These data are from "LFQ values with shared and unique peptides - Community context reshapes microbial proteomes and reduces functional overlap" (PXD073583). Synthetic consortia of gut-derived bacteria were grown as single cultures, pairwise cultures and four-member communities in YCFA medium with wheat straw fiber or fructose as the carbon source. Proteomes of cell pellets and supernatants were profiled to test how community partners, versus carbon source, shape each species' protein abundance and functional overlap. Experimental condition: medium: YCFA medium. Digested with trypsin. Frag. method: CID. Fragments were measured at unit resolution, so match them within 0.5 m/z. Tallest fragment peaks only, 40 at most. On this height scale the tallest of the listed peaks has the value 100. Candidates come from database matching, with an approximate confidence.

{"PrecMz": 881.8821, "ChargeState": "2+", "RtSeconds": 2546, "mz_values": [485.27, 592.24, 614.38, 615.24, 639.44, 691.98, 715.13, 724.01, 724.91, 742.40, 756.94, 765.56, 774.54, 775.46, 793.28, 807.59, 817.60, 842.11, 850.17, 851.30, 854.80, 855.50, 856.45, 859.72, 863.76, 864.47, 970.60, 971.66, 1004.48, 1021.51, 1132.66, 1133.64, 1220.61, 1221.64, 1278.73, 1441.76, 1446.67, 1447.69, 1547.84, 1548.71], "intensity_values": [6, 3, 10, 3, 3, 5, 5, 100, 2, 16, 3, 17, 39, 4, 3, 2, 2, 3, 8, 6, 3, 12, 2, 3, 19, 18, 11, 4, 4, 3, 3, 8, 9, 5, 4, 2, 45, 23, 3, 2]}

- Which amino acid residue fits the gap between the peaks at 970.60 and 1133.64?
  Gap of 163.04 observed, consistent with residue mass 163.06 for tyrosine (Y).

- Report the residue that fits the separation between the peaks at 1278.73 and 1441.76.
  The distance between the peaks is 163.03, which fits the residue mass of tyrosine (Y), 163.06.

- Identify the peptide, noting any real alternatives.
  NTTPESYDLQEYM[Oxidation]R, probability 99%

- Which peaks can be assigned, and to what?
  m/z 485.27: y3
m/z 614.38: y4
m/z 615.24: y4 isotope
m/z 724.01: y11^2
m/z 742.40: y5
m/z 765.56: y12-18^2
m/z 774.54: y12^2
m/z 793.28: b7
m/z 855.50: y6
m/z 856.45: y6 isotope
m/z 970.60: y7
m/z 971.66: y7 isotope
m/z 1004.48: b9-17
m/z 1021.51: b9
m/z 1132.66: b10-17
m/z 1133.64: y8
m/z 1220.61: y9
m/z 1221.64: y9 isotope
m/z 1278.73: b11
m/z 1441.76: b12
m/z 1446.67: y11
m/z 1447.69: y11 isotope
m/z 1547.84: y12
m/z 1548.71: y12 isotope

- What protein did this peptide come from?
  UDP-N-acetylmuramoyl-L-alanyl-D-glutamate--2,6-diaminopimelate ligase (murE, A0A1M6EX49, Butyrivibrio fibrisolvens), residues 160 to 173.